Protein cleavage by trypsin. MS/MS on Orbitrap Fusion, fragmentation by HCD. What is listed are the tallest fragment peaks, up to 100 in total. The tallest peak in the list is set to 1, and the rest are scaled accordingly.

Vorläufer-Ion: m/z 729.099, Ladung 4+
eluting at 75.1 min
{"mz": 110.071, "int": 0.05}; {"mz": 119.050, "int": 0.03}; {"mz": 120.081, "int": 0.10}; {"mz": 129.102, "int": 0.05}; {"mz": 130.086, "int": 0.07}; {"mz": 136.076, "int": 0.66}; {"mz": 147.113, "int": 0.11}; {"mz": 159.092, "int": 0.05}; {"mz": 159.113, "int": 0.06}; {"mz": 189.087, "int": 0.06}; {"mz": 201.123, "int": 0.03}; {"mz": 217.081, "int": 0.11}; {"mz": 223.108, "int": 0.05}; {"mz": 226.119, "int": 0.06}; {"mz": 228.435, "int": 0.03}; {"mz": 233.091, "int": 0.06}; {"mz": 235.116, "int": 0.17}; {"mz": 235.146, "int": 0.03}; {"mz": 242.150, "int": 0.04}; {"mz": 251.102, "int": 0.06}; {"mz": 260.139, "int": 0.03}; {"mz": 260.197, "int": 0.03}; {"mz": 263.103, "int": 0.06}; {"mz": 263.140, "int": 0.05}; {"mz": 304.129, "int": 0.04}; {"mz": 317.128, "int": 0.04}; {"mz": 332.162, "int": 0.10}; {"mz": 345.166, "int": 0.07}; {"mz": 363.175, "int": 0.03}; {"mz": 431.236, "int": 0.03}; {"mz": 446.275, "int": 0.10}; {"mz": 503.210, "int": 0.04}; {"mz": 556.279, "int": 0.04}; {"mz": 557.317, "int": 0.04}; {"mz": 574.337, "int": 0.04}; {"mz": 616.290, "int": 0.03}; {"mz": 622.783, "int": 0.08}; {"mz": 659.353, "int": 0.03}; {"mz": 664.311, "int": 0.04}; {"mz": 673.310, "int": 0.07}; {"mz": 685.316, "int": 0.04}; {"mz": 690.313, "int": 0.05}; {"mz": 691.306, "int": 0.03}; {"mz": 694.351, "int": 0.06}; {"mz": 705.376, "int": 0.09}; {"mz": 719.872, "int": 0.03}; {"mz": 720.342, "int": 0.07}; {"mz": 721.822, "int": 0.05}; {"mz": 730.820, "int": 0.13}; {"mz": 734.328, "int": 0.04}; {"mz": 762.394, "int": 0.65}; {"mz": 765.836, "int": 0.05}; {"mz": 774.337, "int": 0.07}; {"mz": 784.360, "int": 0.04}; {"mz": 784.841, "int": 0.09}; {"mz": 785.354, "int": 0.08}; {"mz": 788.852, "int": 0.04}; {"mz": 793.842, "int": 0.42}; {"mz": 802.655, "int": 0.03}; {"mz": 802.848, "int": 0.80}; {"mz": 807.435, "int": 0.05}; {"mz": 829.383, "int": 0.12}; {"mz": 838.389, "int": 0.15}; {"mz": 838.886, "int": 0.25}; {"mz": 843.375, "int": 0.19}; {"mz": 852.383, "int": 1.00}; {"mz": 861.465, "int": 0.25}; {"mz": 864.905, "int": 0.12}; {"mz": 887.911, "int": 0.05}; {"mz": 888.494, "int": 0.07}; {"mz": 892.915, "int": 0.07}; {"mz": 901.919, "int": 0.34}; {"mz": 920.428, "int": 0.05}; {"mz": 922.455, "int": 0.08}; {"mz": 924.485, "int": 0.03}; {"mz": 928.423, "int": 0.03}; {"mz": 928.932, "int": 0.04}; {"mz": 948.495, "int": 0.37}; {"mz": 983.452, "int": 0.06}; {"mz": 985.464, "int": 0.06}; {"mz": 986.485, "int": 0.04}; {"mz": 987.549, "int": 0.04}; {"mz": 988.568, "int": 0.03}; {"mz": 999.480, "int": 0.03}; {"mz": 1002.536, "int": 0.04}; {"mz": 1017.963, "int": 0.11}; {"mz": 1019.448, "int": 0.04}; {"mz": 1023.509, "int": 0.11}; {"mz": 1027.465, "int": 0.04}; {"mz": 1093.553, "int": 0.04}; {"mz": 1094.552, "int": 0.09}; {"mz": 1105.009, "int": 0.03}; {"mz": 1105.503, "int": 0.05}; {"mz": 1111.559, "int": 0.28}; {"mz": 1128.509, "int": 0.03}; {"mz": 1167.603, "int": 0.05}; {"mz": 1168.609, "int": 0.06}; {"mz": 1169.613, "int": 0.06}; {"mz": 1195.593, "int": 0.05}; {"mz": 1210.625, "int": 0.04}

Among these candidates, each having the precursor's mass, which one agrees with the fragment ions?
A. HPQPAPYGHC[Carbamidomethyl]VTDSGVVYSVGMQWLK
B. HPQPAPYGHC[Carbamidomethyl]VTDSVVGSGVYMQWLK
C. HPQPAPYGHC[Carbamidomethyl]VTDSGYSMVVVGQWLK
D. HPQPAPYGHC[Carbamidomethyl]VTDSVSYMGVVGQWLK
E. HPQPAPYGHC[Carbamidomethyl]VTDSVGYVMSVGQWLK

Select A (HPQPAPYGHC[Carbamidomethyl]VTDSGVVYSVGMQWLK). Matched fragment ions of the b and y series: 24 for A, 16 for B, 12 for C, 11 for D and 15 for E.

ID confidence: almost certain
Labelled peaks: 110.071 (immonium H), 129.102 (y1-H2O), 130.086 (y1-NH3), 136.076 (immonium Y), 147.113 (y1), 159.092 (immonium W), 189.087 (internal-TD-CO), 201.123 (internal-VT), 217.081 (internal-TD), 223.108 (internal-YS-CO), 226.119 (internal-PQ), 233.091 (internal-YS-H2O), 235.116 (b2), 235.146 (internal-VY-CO), 251.102 (internal-YS), 260.197 (y2), 263.140 (internal-VY), 317.128 (internal-GMQ), 332.162 (internal-APY), 345.166 (b3-H2O), 363.175 (b3), 431.236 (y7^2), 446.275 (y3), 503.210 (internal-GMQW), 556.279 (y9^2), 574.337 (y4), 622.783 (b11^2), 664.311 (b12-H2O^2), 673.310 (b12^2), 705.376 (y5), 721.822 (b13-H2O^2), 730.820 (b13^2), 762.394 (y6), 774.337 (b14^2), 793.842 (b15-H2O^2), 802.848 (b15^2), 843.375 (b16-H2O^2), 852.383 (b16^2), 861.465 (y7), 892.915 (b17-H2O^2), 901.919 (b17^2), 948.495 (y8), 983.452 (b18^2), 985.464 (b9), 1017.963 (b19-H2O^2), 1093.553 (y9-H2O), 1105.009 (b21^2), 1105.503 (b21^2 iso1), 1111.559 (y9), 1210.625 (y10)